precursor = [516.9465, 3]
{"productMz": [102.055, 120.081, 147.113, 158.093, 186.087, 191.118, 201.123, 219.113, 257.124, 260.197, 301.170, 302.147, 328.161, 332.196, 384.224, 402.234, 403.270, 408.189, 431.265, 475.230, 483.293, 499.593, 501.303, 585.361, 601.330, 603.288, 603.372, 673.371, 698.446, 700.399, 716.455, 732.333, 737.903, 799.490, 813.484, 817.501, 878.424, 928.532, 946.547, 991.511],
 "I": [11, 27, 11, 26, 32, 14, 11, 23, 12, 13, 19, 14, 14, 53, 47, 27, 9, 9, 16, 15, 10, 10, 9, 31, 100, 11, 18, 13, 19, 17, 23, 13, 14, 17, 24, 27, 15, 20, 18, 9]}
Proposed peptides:
1. NAAAFQETLETLIK	very strong, 99%
Elemental formula: C69H113N17O23
Mass error: -1.2 ppm
Matched intensity: 50%
Residues the ladder does not order: N1-A2, E10-L12
Interpreted peaks:
102.055  imm. E
120.081  imm. F
147.113  y1+
158.093  a2+
186.087  b2+
191.118  int AF-CO
219.113  int AF
257.124  b3+
260.197  y2+
328.161  b4+
475.230  b5+
585.361  y5-H2O+
603.288  b6+
603.372  y5+
673.371  y12-H2O++
698.446  y6-H2O+
716.455  y6+
732.333  b7+
799.490  y7-H2O+
817.501  y7+
928.532  y8-H2O+
946.547  y8+

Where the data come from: Sample details: run type: standard. These are HCD spectra. Material: synthetic peptides.